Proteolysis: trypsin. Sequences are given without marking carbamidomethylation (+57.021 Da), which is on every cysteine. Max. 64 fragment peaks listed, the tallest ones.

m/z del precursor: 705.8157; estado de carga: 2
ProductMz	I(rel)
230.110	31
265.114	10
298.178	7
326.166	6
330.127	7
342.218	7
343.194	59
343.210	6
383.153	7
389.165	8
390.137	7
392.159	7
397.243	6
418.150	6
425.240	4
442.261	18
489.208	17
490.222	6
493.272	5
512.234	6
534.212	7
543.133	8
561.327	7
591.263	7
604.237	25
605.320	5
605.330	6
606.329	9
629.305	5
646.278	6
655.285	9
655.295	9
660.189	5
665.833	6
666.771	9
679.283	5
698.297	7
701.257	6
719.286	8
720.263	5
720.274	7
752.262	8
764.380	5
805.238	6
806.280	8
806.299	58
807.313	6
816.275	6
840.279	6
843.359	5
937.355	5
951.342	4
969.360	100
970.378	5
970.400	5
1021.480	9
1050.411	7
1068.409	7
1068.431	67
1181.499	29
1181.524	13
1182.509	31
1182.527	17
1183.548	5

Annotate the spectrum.
230.110 b2, 326.166 b3-17, 330.127 int. DDV, 343.194 b3, 390.137 y2, 425.240 b4-17, 442.261 b4, 489.208 y3, 591.263 y9^2+, 604.237 y4, 605.330 b5, 646.278 y10-18^2+, 655.285 y10^2+, 701.257 y5-18, 806.299 y6, 951.342 y7-18, 969.360 y7, 1021.480 b9, 1050.411 y8-18, 1068.431 y8, 1181.524 y9, 1182.527 y9 13C

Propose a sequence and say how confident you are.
{"TQIVYSDDVY[Phospho]K": "confident"}

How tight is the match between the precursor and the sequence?
Theory gives m/z 705.8131; the error is then +3.7 ppm.